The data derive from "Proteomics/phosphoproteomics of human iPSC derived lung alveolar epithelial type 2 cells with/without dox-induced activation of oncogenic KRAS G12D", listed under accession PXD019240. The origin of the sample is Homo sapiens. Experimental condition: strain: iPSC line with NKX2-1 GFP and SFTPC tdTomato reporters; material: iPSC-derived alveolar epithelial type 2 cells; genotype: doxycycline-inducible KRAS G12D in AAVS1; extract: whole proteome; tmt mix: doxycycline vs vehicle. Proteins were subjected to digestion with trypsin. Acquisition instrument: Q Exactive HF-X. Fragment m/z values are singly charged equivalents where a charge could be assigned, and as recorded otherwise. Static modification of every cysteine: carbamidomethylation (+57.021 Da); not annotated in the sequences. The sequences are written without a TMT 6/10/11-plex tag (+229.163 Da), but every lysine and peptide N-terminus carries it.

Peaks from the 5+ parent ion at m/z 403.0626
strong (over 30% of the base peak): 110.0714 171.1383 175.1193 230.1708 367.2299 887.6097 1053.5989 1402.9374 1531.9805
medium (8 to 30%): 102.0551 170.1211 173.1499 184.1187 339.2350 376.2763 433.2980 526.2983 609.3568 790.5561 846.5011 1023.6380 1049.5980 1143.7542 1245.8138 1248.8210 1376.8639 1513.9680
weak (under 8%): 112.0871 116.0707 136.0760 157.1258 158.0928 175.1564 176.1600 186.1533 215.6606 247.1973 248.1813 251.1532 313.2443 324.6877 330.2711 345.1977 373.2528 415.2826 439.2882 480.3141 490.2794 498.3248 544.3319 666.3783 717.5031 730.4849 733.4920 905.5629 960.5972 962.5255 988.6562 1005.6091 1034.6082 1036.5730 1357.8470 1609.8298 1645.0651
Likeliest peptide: HLEGKTPKGK, probability 0.99
Modified residues: only the fixed ones; Formula: C80[13C]16H163N19[15N]4O22; Calculated mass: 2010.2761 Da; Precursor error: +0.2 ppm; Bond coverage: 9 of 9; Protein: Afadin (AFDN, P55196); Residues: 358-367; Precursor neutral mass: 2010.277 Da; Order not shown by the fragments: none
Peak labels:
376.2763 → y1
433.2980 → y2
790.5561 → y3
887.6097 → y4
988.6562 → y5
1402.9374 → y7
1531.9805 → y8
1645.0651 → y9
367.2299 → b1
184.1187 → b1(2+)
480.3141 → b2
609.3568 → b3
666.3783 → b4
1023.6380 → b5
1513.9680 → y8-H2O
324.6877 → b4-H2O(2+)
339.2350 → a1
544.3319 → EGK internal
102.0551 → Imm-E
110.0714 → Imm-H
230.1708 → whole tag